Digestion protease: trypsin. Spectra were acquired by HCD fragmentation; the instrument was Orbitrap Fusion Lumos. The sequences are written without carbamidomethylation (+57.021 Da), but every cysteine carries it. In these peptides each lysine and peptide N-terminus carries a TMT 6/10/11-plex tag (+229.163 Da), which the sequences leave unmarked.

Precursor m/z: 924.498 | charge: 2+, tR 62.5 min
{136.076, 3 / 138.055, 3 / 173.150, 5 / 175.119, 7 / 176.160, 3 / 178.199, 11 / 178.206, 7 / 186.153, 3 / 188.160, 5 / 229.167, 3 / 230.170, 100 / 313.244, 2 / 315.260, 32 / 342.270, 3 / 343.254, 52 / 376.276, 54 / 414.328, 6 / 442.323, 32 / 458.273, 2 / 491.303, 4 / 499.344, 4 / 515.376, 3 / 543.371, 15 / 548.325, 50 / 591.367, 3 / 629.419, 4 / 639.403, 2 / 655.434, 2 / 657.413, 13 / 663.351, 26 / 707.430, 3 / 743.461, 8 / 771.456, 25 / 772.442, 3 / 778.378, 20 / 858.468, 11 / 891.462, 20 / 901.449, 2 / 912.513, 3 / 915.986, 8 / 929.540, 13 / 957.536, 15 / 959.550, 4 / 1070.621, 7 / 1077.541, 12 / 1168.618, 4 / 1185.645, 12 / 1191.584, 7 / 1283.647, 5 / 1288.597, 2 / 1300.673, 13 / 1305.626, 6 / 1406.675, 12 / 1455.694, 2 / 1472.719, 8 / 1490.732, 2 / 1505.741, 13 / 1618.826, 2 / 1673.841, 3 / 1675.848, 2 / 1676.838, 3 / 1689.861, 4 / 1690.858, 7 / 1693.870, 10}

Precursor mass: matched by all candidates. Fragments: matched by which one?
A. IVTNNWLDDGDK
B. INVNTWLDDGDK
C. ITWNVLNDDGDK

A
How many b and y ions match? 21 for A, 15 for B and 11 for C.

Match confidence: almost certain, 99%
What each peak is: 230.170 = cleaved tag; 315.260 = a1+; 343.254 = b1+; 376.276 = y1+; 414.328 = a2+; 442.323 = b2+; 491.303 = y2+; 515.376 = a3+; 543.371 = b3+; 548.325 = y3+; 629.419 = a4+; 639.403 = b4-H2O+; 657.413 = b4+; 663.351 = y4+; 743.461 = a5+; 771.456 = b5+; 778.378 = y5+; 891.462 = y6+; 915.986 = p-NH3++; 929.540 = a6+; 957.536 = b6+; 1070.621 = b7+; 1077.541 = y7+; 1168.618 = b8-NH3+; 1185.645 = b8+; 1191.584 = y8+; 1283.647 = b9-NH3+; 1288.597 = y9-NH3+; 1300.673 = b9+; 1305.626 = y9+; 1406.675 = y10+; 1455.694 = b11-NH3+; 1472.719 = b11+; 1505.741 = y11+